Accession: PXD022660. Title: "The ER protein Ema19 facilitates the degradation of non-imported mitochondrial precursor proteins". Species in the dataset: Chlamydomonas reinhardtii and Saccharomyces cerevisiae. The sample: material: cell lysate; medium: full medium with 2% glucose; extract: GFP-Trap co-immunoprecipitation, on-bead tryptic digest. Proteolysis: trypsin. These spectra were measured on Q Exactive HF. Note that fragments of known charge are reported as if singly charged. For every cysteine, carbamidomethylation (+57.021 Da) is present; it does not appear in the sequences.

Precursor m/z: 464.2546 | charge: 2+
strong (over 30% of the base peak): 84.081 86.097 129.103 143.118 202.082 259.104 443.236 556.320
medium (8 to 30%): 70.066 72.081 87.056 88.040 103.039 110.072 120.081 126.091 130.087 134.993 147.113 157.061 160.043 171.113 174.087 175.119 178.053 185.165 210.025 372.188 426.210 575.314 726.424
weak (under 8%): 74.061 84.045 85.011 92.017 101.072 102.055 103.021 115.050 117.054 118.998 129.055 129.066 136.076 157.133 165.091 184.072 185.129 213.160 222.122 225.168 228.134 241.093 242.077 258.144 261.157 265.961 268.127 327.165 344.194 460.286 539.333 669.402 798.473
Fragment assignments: 175.119 -> y1 +R, 443.236 -> y4 +PGN, 222.122 -> y4^2+, 556.320 -> y5 +I, 669.402 -> y6 +I, 726.424 -> y7 +G, 202.082 -> b2 +NS, 259.104 -> b3 +G, 372.188 -> b4 +I, 426.210 -> y4-17, 184.072 -> b2-18, 241.093 -> b3-18, 242.077 -> b3-17, 87.056 -> a1, 174.087 -> a2, 344.194 -> a4, 143.118 -> internal-GI-28, 171.113 -> internal-GI, 258.144 -> internal-SGI, 70.066 -> imm(P), 86.097 -> imm(L/I)
Candidate: NSGIIPGNR
Reliability: very strong
PTMs: none; Intensity explained: 56%; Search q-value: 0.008; Protein: Fatty acid synthase subunit alpha (FAS2, P19097); Location: 1601-1609; Residues whose order the peaks leave open: N1-S2, P6-N8